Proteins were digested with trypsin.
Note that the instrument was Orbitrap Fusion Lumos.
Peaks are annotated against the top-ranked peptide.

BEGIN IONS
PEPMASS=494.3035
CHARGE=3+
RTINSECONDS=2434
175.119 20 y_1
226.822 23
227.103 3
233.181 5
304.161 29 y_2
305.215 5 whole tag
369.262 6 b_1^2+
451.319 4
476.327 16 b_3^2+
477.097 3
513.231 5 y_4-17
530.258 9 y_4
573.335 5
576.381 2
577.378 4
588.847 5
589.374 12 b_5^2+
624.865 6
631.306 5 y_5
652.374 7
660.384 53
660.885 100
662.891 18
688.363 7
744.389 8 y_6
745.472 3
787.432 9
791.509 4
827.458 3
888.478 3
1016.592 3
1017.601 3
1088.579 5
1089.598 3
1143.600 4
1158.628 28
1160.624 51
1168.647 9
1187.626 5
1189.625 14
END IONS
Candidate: [TMTpro]-K[TMTpro]LTPEER
Confidence: very high
Could also be: -
Mods: a TMTpro tag on the N-terminus and a TMTpro tag on K1
Theoretical neutral mass: 1479.8906 Da
Precursor mass error: -1.3 ppm
Share of listed intensity explained: 22%
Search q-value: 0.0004
Taxon: Bdellovibrio bacteriovorus
Residues whose order the peaks leave open: P4-E5